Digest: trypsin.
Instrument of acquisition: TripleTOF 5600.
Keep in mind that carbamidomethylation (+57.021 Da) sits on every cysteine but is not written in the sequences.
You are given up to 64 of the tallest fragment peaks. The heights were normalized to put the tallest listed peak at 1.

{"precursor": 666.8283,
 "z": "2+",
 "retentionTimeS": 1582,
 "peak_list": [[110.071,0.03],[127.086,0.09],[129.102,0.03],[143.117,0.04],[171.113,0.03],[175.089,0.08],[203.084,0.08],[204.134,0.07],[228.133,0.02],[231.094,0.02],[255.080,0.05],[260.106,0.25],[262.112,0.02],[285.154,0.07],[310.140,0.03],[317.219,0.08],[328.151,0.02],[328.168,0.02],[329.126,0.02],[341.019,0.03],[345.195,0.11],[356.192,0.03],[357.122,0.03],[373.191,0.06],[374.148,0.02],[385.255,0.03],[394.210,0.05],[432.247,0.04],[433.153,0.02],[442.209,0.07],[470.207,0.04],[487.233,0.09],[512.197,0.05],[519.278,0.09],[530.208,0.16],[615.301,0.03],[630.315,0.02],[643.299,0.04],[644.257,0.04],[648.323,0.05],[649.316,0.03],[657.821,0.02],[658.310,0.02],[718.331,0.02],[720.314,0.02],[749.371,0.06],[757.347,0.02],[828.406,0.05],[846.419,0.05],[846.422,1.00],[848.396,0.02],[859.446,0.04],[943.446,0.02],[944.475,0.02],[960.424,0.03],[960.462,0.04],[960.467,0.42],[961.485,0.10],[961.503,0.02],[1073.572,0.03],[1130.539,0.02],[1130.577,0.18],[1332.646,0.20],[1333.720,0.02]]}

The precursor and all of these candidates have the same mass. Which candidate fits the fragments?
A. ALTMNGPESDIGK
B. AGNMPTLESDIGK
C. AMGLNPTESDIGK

Candidate C, AMGLNPTESDIGK. b and y ions that find a matching peak: 6 for A, 6 for B and 13 for C.

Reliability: near certain
Fragment ions: 129.10 y1-H2O; 143.12 GL-CO internal; 171.11 GL internal; 175.09 a2; 203.08 b2; 204.13 y2; 228.13 LN internal; 260.11 b3; 285.15 GLN internal; 310.14 PTE-H2O internal; 317.22 y3; 328.15 PTE internal; 345.20 a4; 373.19 b4; 432.25 y4; 470.21 b5-NH3; 487.23 b5; 519.28 y5; 530.21 PTESD internal; 630.32 y6-H2O; 648.32 y6; 657.82 precursor-H2O^2+; 658.31 precursor-NH3^2+; 749.37 y7; 828.41 y8-H2O; 846.42 y8; 943.45 y9-NH3; 960.46 y9; 1130.58 y11; 1332.65 precursor